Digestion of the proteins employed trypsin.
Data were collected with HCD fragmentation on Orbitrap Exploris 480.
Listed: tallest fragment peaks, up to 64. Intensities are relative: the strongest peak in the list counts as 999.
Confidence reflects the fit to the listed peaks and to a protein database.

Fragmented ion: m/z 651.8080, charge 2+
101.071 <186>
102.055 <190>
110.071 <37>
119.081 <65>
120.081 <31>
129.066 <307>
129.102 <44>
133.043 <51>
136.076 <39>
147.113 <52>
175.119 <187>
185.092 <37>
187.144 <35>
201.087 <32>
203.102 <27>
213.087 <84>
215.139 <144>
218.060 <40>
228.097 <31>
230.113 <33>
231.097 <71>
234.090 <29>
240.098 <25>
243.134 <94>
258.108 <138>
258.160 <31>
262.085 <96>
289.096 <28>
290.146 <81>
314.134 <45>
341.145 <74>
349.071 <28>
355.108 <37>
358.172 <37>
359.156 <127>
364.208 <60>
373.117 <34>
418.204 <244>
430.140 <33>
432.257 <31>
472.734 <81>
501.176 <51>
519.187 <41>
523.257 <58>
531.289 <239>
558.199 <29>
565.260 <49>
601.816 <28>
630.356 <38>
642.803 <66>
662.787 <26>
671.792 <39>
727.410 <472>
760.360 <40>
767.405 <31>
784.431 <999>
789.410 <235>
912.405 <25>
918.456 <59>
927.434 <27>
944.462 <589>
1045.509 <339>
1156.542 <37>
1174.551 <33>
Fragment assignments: 175.119: y1 +R, 290.146: y2 +D, 418.204: y3 +Q, 531.289: y4 +I, 630.356: y5 +V, 727.410: y6 +P, 364.208: y6 2+, 784.431: y7 +G, 944.462: y8 +C[+57.0215], 472.734: y8 2+, 1045.509: y9 +T, 523.257: y9 2+, 1174.551: y10 +E, 129.066: b2 +GA, 258.108: b3 +E, 359.156: b4 +T, 519.187: b5 +C[+57.0215], 767.405: y7-NH3, 927.434: y8-NH3, 1156.542: y10-H2O, 240.098: b3-H2O, 341.145: b4-H2O, 501.176: b5-H2O, 558.199: b6-H2O, 101.071: a2, 230.113: a3, 642.803: precursor-H2O 2+, 201.087: internal AE, 203.102: internal ET-CO, 213.087: internal ET-H2O, 218.060: internal C[+57.0215]G, 231.097: internal ET, 234.090: internal TC[+57.0215]-CO, 262.085: internal TC[+57.0215], 102.055: E immonium, 133.043: C(cam) immonium
Likeliest peptide: GAETC[+57.0215]GPVIQDR (0.99)
Modifications: carbamidomethylation on C5
Theoretical neutral mass: 1301.6034 Da
Share of listed intensity explained: 79%
Bond coverage: 10 of 11
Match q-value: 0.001
Measured neutral mass: 1301.601 Da
Specificity: one end was not made by the enzyme